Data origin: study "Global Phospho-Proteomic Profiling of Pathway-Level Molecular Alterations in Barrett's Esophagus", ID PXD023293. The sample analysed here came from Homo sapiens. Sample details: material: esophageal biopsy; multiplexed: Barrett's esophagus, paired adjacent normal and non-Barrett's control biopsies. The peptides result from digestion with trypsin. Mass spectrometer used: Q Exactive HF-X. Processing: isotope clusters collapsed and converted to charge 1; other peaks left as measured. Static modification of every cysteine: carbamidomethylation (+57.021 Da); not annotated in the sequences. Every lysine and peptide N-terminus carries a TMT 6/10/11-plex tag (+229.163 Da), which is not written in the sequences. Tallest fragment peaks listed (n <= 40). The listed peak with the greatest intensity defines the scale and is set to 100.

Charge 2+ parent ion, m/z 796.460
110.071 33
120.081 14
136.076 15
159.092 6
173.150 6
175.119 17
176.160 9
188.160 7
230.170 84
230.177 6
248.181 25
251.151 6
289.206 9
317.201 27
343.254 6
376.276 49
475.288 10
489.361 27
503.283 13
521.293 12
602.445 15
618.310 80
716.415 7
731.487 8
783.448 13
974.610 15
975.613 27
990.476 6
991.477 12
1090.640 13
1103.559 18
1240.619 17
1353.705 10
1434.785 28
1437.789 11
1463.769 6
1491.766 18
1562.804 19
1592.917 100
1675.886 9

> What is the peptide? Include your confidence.
SWN(deam)GSVEILK 0.99

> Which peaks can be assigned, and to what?
159.092 -> Imm-W; 230.170 -> whole tag; 289.206 -> a1; 317.201 -> b1; 376.276 -> y1; 475.288 -> a2; 489.361 -> y2; 503.283 -> b2; 602.445 -> y3; 618.310 -> b3; 731.487 -> y4; 974.610 -> y7; 990.476 -> b7; 1103.559 -> b8

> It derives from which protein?
Protein-glutamine gamma-glutamyltransferase E (TGM3, Q08188), residues 249 to 258.